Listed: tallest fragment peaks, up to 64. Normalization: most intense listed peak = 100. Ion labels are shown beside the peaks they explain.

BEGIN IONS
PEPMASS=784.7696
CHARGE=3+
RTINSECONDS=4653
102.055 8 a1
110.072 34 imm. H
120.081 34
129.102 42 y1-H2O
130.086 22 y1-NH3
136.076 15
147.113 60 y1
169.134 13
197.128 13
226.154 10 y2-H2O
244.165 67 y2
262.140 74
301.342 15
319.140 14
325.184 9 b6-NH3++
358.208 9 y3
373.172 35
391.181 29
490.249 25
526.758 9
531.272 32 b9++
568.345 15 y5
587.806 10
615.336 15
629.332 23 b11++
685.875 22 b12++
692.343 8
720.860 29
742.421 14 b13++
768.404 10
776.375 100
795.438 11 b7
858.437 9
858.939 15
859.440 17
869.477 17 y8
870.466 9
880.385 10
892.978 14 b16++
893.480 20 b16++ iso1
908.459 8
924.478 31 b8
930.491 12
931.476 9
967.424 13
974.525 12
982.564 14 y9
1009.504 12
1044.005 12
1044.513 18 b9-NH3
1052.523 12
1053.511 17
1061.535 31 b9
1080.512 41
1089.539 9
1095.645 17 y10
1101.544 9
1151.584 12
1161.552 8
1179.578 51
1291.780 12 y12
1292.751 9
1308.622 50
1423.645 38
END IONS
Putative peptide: ELRVAPEEHPVLLTEAPLNPK (0.99)
Chemical formula: C106H174N28O32 | Explained intensity: 40% | Bonds covered: 10 of 20 | Cleavage: one end was not made by the enzyme | Order not shown by the fragments: E1-E7, P10-V11, T14-A16, P17-L18

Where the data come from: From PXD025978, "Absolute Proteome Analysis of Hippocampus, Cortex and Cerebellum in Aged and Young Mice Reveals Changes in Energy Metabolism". Sample species: Mus musculus. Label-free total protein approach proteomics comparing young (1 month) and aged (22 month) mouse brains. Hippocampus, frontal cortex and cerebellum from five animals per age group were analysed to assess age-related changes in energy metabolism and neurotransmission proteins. Recorded for this sample: strain: C57BL/10J; extract: SDS lysate, MED FASP LysC and trypsin digest. Proteins were cut into peptides with trypsin. The mass spectrometer used was Q Exactive HF, with HCD as the fragmentation method.